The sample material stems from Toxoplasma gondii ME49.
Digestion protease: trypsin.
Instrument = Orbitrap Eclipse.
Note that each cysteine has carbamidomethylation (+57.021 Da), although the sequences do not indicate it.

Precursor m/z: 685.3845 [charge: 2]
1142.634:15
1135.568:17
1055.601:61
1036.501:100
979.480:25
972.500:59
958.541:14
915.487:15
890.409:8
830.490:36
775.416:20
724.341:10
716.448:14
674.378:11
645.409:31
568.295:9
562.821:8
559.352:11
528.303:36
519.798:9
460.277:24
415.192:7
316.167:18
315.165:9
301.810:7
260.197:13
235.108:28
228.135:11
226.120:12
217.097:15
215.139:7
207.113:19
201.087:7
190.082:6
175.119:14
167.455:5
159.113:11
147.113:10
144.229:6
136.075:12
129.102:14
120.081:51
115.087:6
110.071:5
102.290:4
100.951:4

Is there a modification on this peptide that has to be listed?
The answer is no.

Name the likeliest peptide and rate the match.
GGISPQNAPIFLR [99%]

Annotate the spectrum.
120.08  imm. F
175.12  y1+
228.14  b3+
315.17  b4+
528.30  y9++
562.82  y10-H2O++
645.41  y5+
716.45  y6+
830.49  y7+
958.54  y8+
1055.60  y9+
1142.63  y10+